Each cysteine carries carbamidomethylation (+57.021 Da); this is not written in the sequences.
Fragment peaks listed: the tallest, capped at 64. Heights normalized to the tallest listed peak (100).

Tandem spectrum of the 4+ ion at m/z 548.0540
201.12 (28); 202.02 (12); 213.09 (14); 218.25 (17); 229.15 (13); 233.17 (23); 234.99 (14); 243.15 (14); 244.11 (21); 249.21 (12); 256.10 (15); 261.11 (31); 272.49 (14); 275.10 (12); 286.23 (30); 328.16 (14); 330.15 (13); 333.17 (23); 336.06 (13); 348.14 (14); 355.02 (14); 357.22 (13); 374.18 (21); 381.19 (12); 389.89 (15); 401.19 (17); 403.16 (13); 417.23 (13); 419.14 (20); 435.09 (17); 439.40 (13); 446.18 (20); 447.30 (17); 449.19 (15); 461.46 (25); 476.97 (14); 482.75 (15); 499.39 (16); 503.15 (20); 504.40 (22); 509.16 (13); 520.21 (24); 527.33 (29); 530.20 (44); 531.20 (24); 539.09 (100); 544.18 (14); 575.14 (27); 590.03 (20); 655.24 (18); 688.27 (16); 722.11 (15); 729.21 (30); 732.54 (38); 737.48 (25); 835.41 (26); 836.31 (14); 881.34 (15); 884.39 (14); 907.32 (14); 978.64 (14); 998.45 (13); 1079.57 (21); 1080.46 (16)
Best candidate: ERLQQAGDLVTAAVYEAVKK
Estimated confidence: near certain, 99%
Molecular formula: C96H161N27O31
Theoretical neutral mass: 2188.1852 Da
Error: +0.8 ppm
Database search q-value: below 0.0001
From protein: Aminopeptidase YwaD (ywaD, P25152)
Position in protein: 413-432
Protein's organism: Bacillus subtilis
Fragment assignments: y(2) = 275.10, b(2) = 286.23, b(5)^2+ = 328.16, y(3)-NH3 = 357.22, y(3) = 374.18, b(3)-H2O = 381.19, b(4) = 527.33, y(11)^2+ = 590.03, b(5) = 655.24, y(14)^2+ = 732.54, y(6) = 737.48, y(9) = 978.64, y(10) = 1079.57, y(10) iso1 = 1080.46

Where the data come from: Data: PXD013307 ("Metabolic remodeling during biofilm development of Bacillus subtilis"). Sample from Bacillus subtilis subsp. subtilis NCIB 3610 = ATCC 6051 = DSM 10. The digest was prepared with trypsin. Fragmented by HCD. Fragments were measured at unit resolution, so match them within 0.5 m/z.